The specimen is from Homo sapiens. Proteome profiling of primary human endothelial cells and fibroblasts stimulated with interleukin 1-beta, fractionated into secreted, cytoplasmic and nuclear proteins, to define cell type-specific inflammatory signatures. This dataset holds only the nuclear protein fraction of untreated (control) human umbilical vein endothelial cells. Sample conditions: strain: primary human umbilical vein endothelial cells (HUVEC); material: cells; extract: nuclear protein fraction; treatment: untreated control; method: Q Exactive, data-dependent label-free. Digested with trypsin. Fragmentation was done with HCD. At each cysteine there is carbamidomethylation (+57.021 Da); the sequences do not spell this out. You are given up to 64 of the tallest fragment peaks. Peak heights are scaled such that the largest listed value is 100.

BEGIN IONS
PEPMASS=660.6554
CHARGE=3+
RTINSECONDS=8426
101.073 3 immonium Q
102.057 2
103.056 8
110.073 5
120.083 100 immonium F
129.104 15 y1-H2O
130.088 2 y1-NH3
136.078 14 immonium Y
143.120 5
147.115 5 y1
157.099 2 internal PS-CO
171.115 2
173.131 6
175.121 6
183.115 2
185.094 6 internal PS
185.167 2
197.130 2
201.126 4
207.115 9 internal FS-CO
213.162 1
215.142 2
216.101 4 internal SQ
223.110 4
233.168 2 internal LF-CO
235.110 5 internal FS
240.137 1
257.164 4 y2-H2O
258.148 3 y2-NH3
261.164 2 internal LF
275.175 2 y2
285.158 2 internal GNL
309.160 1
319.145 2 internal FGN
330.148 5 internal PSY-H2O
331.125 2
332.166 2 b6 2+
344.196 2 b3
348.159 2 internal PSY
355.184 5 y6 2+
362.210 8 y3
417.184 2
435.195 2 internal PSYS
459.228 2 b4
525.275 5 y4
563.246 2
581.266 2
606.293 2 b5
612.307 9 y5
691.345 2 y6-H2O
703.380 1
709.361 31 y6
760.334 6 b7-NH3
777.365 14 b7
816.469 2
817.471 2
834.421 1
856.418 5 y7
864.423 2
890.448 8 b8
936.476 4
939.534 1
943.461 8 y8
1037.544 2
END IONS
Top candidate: KSQDFGNLFSFPSYSQK
Confidence: very strong, 99%
Mods: none
Intensity explained: 79%
Bond coverage: 14 of 16
Precursor neutral mass: 1978.944 Da